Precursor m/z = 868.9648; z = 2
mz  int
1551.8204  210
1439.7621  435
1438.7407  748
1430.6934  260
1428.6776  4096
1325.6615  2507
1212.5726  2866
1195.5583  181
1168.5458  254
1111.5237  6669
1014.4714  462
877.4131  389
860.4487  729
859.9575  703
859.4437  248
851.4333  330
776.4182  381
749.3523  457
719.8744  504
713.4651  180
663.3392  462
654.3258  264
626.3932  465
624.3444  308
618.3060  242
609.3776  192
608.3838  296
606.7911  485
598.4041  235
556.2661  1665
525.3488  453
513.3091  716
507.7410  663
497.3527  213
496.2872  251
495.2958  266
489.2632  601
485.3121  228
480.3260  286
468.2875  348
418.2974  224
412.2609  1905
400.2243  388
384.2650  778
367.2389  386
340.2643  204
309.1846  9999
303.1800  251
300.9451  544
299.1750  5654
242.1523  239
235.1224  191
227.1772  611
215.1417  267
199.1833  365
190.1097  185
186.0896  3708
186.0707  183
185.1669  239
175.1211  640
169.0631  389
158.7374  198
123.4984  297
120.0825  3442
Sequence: GQLILTPHQMEWQR 0.90
PTMs: none
Calculated mass: 1735.8828 Da
Bond coverage: 12 of 13
Neutral mass: 1735.915 Da
Order taken from the database: G1-Q2
Interpreted peaks:
  169.0631 b2-NH3
  175.1211 y1
  186.0896 b2
  199.1833 internal LI-CO
  215.1417 internal LT
  227.1772 internal LI
  235.1224 internal PH
  242.1523 internal QL
  299.1750 b3
  303.1800 y2
  340.2643 internal LIL
  384.2650 a4
  412.2609 b4
  489.2632 y3
  497.3527 a5
  507.7410 y7++
  525.3488 b5
  556.2661 y8++
  598.4041 a6
  606.7911 y9++
  608.3838 b6-H2O
  618.3060 y4
  626.3932 b6
  654.3258 y10-H2O++
  663.3392 y10++
  719.8744 y11++
  749.3523 y5
  776.4182 y12++
  859.9575 parent-H2O++
  860.4487 parent-NH3++
  877.4131 y6
  1014.4714 y7
  1111.5237 y8
  1195.5583 y9-NH3
  1212.5726 y9
  1325.6615 y10
  1438.7407 y11
  1551.8204 y12

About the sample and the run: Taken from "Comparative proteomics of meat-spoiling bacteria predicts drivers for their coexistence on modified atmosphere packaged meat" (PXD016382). Conditions of this sample: material: bacterial cells; medium: meat simulation medium; time: exponential growth phase. Protein cleavage by trypsin. Spectra were recorded on Q Exactive HF-X using HCD fragmentation.